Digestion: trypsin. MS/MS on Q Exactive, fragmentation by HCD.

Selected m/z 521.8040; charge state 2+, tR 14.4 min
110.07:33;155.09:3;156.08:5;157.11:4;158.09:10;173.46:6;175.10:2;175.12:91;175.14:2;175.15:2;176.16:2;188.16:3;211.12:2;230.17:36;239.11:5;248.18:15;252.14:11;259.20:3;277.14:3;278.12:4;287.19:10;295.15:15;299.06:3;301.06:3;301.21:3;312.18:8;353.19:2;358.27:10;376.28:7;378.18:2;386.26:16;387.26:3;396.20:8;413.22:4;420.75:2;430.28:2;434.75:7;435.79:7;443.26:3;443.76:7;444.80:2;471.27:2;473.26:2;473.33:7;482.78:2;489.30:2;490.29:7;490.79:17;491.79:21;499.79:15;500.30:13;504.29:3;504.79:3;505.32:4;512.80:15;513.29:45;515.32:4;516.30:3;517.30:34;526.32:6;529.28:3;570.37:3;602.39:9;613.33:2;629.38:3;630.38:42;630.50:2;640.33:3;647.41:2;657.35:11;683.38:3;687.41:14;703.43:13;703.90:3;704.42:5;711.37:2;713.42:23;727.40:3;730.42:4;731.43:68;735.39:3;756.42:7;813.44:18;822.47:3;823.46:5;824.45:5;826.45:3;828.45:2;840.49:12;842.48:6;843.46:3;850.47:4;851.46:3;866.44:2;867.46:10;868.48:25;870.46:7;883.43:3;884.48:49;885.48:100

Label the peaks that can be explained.
Imm-H 110.07
y1-H2O 157.11
y1-NH3 158.09
y1 175.12
int. TH-CO 211.12
whole tag 230.17
int. TH 239.11
a1 259.20
b1 287.19
y2-NH3 295.15
y2 312.18
a2 358.27
b2 386.26
y3-NH3 396.20
y3 413.22
b6^2 434.75
a3 489.30
prec-H2O^2 512.80
prec-NH3^2 513.29
b3 517.30
a4 602.39
b4 630.38
y5 657.35
a5 703.43
b5-H2O 713.42
b5 731.43
y6 756.42

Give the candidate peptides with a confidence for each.
[+229.1629]-GVMLTHR [0.99]

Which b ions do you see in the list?
b1, b2, b3, b4, b5 and b6.

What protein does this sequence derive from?
Long-chain-fatty-acid--[acyl-carrier-protein] ligase AEE15, chloroplastic (AAE15, Q8W471), residues 296 to 302 (shared; other genes: 7).